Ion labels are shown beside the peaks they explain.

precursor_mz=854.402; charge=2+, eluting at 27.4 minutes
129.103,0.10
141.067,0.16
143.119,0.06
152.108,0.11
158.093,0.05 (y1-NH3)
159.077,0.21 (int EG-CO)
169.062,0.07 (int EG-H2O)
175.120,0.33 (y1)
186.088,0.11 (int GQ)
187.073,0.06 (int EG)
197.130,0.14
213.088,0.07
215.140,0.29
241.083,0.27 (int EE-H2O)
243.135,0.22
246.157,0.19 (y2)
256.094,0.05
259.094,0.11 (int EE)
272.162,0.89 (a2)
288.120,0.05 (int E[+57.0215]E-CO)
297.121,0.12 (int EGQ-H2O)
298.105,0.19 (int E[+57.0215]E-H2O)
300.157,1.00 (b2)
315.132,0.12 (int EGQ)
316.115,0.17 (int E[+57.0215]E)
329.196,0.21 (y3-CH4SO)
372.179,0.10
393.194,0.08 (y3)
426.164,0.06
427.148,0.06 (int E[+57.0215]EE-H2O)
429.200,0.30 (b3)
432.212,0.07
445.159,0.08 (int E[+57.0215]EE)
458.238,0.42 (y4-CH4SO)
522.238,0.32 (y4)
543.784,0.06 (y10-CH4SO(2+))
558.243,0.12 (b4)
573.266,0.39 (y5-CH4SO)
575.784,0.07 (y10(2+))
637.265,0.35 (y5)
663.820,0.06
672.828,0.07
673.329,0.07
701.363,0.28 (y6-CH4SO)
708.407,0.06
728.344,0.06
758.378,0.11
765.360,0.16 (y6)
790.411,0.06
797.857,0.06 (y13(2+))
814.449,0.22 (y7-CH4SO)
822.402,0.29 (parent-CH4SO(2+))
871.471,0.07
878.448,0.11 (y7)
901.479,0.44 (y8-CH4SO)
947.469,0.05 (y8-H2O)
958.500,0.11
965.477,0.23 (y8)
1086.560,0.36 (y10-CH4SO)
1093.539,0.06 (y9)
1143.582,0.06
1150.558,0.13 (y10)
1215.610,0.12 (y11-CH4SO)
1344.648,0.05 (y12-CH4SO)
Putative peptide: LE[+57.0215]EEGQSLKDEM[+15.9949]AR
Estimated probability: 0.40
Runners-up: LEE[+57.0215]EGQSLKDEM[+15.9949]AR - 0.15; [+57.0215]-LEEEGQSLKDEM[+15.9949]AR - 0.05; LEEE[+57.0215]GQSLKDEM[+15.9949]AR - 0.05; another sequence or form - 0.35
These differ only in where the modification sits.

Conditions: The sample is from Homo sapiens. Conditions of this sample: material: post-mortem brain sections (striatum and midbrain, pooled); extract: streptavidin bead capture of BAR-biotinylated proteins. Protein digestion was performed with trypsin. Precursors were fragmented using HCD; instrument: Orbitrap Fusion.